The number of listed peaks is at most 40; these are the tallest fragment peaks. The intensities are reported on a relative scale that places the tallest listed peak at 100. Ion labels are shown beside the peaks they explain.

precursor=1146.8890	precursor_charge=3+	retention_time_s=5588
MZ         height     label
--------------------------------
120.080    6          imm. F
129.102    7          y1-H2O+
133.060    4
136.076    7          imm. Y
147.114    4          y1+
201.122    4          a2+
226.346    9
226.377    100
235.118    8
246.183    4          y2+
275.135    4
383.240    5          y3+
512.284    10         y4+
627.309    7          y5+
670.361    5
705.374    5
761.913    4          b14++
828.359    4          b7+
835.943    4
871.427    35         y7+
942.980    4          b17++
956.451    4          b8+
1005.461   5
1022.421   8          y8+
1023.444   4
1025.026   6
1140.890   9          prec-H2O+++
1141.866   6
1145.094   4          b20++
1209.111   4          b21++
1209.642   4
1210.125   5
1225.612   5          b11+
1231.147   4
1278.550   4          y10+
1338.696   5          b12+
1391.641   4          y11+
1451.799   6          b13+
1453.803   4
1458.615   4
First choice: DLGEEHFKGLVLIAFSQYLQQC[+47.9847]PFDEHVK
Probability: 90%
Chemical formula: C156H232N38O48S; Calculated mass: 3437.6602 Da; Backbone bonds with an ion: 17 of 28; Observed mass: 3437.645 Da

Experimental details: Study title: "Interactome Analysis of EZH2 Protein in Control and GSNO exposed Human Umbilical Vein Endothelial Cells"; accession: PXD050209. The specimen is from Homo sapiens. Experimental condition: strain: HUVEC; material: endothelial cell lysate; extract: EZH2 immunoprecipitate. enzyme=trypsin. Instrument: Orbitrap Exploris 240, HCD.